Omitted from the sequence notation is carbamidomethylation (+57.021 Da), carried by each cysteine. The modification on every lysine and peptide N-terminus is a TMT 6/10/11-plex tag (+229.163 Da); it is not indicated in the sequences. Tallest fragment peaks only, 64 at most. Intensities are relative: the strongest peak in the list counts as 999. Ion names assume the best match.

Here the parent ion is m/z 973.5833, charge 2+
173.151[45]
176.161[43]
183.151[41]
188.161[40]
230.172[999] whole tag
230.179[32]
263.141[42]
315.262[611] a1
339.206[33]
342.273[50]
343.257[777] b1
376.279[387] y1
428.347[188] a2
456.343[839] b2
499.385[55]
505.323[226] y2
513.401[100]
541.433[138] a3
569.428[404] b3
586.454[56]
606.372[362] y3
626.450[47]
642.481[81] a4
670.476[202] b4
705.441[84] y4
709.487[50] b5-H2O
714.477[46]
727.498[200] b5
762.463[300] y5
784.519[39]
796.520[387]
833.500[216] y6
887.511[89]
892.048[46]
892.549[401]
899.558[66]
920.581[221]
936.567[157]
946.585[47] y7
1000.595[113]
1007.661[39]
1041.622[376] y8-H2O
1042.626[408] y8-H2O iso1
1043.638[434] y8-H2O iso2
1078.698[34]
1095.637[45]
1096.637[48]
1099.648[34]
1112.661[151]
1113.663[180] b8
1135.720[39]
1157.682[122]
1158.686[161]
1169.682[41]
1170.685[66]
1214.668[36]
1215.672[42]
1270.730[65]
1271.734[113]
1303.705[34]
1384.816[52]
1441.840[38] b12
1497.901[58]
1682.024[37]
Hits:
  ILITGCP(+15.99)LAGVTEK, 0.75
Neutral mass: 1945.152 Da

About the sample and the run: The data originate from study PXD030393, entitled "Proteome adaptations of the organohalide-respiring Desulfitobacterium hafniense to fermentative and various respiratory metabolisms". The sample was obtained from Desulfitobacterium hafniense DCB-2. Sample conditions: strain: DCB-2; material: cells; extract: OFF-Gel peptide fraction; fraction: 07. Digestion protease: trypsin. How were the spectra acquired? On Orbitrap Fusion Lumos, using HCD.